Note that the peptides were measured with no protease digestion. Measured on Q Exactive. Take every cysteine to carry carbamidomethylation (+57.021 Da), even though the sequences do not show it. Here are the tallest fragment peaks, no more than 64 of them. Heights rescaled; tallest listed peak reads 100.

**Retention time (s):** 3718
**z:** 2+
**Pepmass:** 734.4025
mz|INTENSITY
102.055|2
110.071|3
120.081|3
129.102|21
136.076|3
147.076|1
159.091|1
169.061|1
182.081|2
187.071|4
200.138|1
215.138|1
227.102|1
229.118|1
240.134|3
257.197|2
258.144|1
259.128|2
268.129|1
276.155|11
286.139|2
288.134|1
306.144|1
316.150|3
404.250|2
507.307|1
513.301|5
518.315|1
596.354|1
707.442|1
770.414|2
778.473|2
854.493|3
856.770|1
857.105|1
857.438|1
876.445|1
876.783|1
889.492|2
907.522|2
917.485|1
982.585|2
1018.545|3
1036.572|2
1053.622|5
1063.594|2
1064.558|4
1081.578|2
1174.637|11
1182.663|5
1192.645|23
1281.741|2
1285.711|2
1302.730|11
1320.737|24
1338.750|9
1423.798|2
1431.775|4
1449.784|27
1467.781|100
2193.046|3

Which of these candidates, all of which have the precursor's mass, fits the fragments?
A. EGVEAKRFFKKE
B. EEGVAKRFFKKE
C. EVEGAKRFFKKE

EGVEAKRFFKKE, labeled A.

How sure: 0.99
Interpreted peaks: 1320.737: b11+, 1192.645: b10+, 1174.637: b10-H2O+, 1302.730: b11-H2O+, 276.155: y2+, 1338.750: y11+, 1182.663: y9+, 1053.622: y8+, 187.071: b2+, 1064.558: b9+, 120.081: imm(F), 854.493: y6+, 889.492: a8+, 982.585: y7+, 404.250: y3+, 286.139: b3+, 1281.741: y10+, 259.128: y2-NH3+, 102.055: a1+, 770.414: b7+, 268.129: b3-H2O+, 258.144: a3+, 518.315: y8-H2O++, 169.061: b2-H2O+, 917.485: b8+